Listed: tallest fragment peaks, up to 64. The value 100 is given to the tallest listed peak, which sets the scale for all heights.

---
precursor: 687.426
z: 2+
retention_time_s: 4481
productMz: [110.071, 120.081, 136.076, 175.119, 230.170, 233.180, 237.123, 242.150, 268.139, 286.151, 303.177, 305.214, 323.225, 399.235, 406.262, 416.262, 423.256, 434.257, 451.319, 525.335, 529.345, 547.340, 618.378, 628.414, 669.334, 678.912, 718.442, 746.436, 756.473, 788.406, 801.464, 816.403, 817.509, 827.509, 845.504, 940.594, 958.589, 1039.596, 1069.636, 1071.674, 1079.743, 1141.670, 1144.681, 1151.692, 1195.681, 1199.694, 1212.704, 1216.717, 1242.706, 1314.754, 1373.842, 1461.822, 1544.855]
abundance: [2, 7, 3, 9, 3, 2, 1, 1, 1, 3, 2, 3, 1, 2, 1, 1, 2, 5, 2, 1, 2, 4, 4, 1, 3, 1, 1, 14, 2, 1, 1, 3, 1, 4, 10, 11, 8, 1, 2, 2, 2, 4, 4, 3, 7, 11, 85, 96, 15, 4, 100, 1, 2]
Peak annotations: 175.12 y1 +R; 303.18 y2 +Q; 416.26 y3 +L; 529.35 y4 +L; 628.41 y5 +V; 756.47 y6 +Q; 827.51 y7 +A; 940.59 y8 +L; 434.26 b1 +[TMTpro]-E; 547.34 b2 +L; 618.38 b3 +A; 746.44 b4 +Q; 845.50 b5 +V; 958.59 b6 +L; 1071.67 b7 +L; 286.15 y2-NH3; 399.24 y3-NH3; 406.26 a1; 718.44 a4; 817.51 a5; 678.91 precursor-NH3²⁺; 1373.84 precursor; 305.21 cleaved tag
Best candidate: [TMTpro]-ELAQVLLQR [99%]
Modified residues: a TMTpro tag on the N-terminus; Chemical formula: C55[13C]7H109N15[15N]2O17; Calculated monoisotopic mass: 1372.8363 Da; Matched intensity: 41%; Backbone bonds with an ion: 8 of 8; Protein: Metabolism of cobalamin associated A (Mmaa, A0ABK0LT57); Protein positions: 114-122; Protein's organism: Rattus norvegicus; Order taken from the database: none

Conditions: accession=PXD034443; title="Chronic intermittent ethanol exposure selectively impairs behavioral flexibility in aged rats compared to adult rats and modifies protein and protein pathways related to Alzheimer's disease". The sample derives from Rattus norvegicus. Sample conditions: material: hippocampus; time: aged (70 weeks old at start); tmt mix: ethanol gavage and water gavage rats; fraction: 11. Proteolysis: trypsin. The spectra were recorded on Q Exactive HF.